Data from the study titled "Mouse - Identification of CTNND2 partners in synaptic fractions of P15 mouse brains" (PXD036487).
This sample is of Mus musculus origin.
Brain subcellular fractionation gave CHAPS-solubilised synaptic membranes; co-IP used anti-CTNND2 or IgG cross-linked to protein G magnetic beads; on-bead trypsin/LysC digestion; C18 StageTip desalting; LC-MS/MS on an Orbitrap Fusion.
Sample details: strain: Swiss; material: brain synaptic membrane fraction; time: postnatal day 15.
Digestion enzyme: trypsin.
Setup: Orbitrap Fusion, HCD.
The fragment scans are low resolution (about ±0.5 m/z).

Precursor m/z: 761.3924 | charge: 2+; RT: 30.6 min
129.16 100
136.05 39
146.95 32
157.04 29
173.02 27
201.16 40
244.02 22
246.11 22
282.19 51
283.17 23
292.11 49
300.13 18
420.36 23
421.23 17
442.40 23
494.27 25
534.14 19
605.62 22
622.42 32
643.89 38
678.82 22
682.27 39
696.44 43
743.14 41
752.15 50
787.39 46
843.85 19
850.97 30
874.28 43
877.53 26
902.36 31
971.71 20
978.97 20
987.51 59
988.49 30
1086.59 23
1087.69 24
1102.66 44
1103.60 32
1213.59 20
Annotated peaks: 146.95 y1 +K, 246.11 y2 +V, 787.39 y7, 902.36 y8 +D, 1102.66 y10 +SL, 292.11 b2 +YK, 420.36 b3 +Q, 1213.59 y11-NH3, 752.15 precursor-H2O^2, 1103.60 y10+i
Peptide call: YKQSLDPTVDEVK (confidence 0.99)
Mods: none
Formula: C67H108N16O24
Calculated mass: 1520.7722 Da
Mass error: -1.3 ppm
Matched intensity: 26%
Cleavages seen: 6 of 12
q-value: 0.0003
Residues whose order the peaks leave open: Y1-K2, S4-L5, P7-E11